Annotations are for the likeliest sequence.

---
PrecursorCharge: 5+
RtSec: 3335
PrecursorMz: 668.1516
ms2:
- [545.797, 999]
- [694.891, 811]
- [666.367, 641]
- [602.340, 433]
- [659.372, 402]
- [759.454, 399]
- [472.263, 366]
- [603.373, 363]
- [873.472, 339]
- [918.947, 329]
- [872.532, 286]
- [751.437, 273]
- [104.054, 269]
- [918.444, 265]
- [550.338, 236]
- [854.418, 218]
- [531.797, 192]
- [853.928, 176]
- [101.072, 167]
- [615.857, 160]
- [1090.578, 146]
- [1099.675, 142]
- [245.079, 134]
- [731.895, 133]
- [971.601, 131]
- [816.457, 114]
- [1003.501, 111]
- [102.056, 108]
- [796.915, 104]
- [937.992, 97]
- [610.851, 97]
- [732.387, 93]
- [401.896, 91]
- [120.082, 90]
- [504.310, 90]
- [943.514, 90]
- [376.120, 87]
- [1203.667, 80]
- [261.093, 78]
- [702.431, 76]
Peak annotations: {"702.431": "y7", "759.454": "y8 +G", "872.532": "y9 +I", "971.601": "y10 +V", "1099.675": "y12 +GA", "550.338": "y12 2+", "615.857": "y13 2+ +M", "659.372": "y14 2+ +S", "694.891": "y15 2+ +A", "751.437": "y16 2+ +I", "873.472": "y18 2+ +DE", "937.992": "y19 2+ +E", "1003.501": "y20 2+ +M", "504.310": "b4", "603.373": "b5 +V", "943.514": "b9", "472.263": "b9 2+", "1090.578": "b10 +F", "545.797": "b10 2+", "1203.667": "b11 +I", "602.340": "b11 2+", "401.896": "b11 3+", "666.367": "b12 2+ +Q", "731.895": "b13 2+ +M", "853.928": "b15 2+ +ED", "918.444": "b16 2+ +E", "245.079": "int. ED", "261.093": "int. ME", "376.120": "int. MED", "101.072": "imm. Q", "102.056": "imm. E", "104.054": "imm. M", "120.082": "imm. F", "918.947": "b16 2+ 13C"}
Proposed sequence: RLPHVPDGAFIQMEDEIASMGAVIGASLAGRK
How sure: 99%
PTMs: none; Formula: C145H238N42O44S2; Monoisotopic mass: 3335.7119 Da; Precursor mass error: +2.9 ppm; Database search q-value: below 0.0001; Source protein: 2-oxoacid:acceptor oxidoreductase subunit alpha (C3Y92_08655, A0A4P6HJK0); Location: 49-80

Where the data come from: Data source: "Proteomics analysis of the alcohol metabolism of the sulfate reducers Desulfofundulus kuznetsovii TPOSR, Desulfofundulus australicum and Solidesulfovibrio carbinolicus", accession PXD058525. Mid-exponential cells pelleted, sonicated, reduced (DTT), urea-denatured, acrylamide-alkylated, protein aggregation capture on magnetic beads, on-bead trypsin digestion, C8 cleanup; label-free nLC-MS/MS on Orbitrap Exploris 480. Conditions of this sample: material: cells; genotype: wild type; treatment: electron donor: methanol; dose: 20 mM; medium: sulfate basal medium with cobalt and vitamin B12; time: mid-exponential phase. The peptides come from proteins digested with trypsin. The mass spectrometer used was Orbitrap Exploris 480, with HCD as the fragmentation method.